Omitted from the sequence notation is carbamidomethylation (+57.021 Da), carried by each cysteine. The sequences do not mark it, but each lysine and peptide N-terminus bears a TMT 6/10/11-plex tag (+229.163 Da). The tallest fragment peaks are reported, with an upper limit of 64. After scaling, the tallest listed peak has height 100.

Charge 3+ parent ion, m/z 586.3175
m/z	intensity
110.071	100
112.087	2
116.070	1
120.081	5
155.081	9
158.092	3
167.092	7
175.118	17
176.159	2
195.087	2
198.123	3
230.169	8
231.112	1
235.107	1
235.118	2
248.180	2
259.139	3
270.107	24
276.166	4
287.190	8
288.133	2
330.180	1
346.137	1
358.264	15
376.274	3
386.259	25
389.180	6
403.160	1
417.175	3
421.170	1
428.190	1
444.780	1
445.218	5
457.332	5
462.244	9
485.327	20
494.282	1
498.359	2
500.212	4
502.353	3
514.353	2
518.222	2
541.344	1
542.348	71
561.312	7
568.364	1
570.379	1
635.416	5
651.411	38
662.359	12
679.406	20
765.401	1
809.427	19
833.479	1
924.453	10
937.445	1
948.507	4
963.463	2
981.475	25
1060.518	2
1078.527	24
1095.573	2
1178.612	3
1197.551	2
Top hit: GVVGHPGDFTVWTR, very high
Explained intensity: 92%; From protein: Calponin-homology (CH) domain-containing protein (NEMVEDRAFT_v1g239614, A7RNL3); Location: 3000-3013; Observed mass: 1755.931 Da; Residues the ladder does not order: none
Fragment matches:
  175.118 y1+
  276.166 y2+
  462.244 y3+
  561.312 y4+
  662.359 y5+
  809.427 y6+
  924.453 y7+
  981.475 y8+
  1078.527 y9+
  287.190 b1+
  386.259 b2+
  485.327 b3+
  542.348 b4+
  679.406 b5+
  833.479 b7+
  948.507 b8+
  1095.573 b9+
  158.092 y1-NH3+
  259.139 y2-NH3+
  445.218 y3-NH3+
  963.463 y8-H2O+
  1060.518 y9-H2O+
  1178.612 b10-H2O+
  358.264 a2+
  457.332 a3+
  514.353 a4+
  651.411 a5+
  155.081 int(PG)
  167.092 int(GH-CO)
  195.087 int(GH)
  235.118 int(HP)
  270.107 int(PGD)
  288.133 int(WT)
  417.175 int(PGDF)
  421.170 int(GDFT)
  518.222 int(PGDFT)
  110.071 immonium H
  112.087 immonium R-NH3
  120.081 immonium F
  230.169 cleaved tag

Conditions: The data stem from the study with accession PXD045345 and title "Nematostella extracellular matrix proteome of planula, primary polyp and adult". This sample is of Nematostella vectensis origin. Sample conditions: material: decellularized mesoglea (extracellular matrix). Protease used: trypsin. Spectra from Q Exactive.